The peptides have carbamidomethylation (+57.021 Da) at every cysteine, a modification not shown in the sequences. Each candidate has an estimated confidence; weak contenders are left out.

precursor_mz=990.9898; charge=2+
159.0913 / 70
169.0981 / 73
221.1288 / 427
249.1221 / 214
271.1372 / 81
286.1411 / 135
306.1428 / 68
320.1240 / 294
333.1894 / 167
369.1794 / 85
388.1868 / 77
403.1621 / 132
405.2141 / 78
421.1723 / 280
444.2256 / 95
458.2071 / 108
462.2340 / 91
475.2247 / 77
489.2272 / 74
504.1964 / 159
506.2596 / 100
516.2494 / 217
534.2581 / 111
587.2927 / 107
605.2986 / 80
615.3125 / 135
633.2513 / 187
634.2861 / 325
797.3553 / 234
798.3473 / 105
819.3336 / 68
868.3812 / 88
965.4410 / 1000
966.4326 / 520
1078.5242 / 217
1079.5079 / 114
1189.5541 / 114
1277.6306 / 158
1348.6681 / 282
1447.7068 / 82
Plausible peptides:
- TFGDLVAAQLPAYGDEWK 99%
Elemental formula: C92H133N21O28; Calculated monoisotopic mass: 1979.9629 Da; From protein: Oligopeptide-binding protein AmiA (amiA, P18791); Taxon: Streptococcus pneumoniae
Peaks accounted for: 159.09 -> Imm-W; 169.10 -> PA internal; 221.13 -> a2; 249.12 -> b2; 286.14 -> GDL internal; 306.14 -> b3; 320.12 -> FGD internal; 333.19 -> y2; 403.16 -> b4-18; 421.17 -> b4; 444.23 -> y3-18; 462.23 -> y3; 506.26 -> a5; 516.25 -> b5-18; 534.26 -> b5; 615.31 -> b6-18; 633.25 -> PAYGDE internal; 634.29 -> y5; 797.36 -> y6; 868.38 -> y7; 965.44 -> y8; 1078.52 -> y9; 1189.55 -> y10-17; 1277.63 -> y11; 1348.67 -> y12; 1447.71 -> y13

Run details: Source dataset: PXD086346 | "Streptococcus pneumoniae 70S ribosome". Species: Streptococcus pneumoniae TIGR4. Sample details: strain: TIGR4; material: purified 70S ribosome; extract: in-gel trypsin digest, three gel slices. The protease here was trypsin. MS instrument: Q Exactive HF.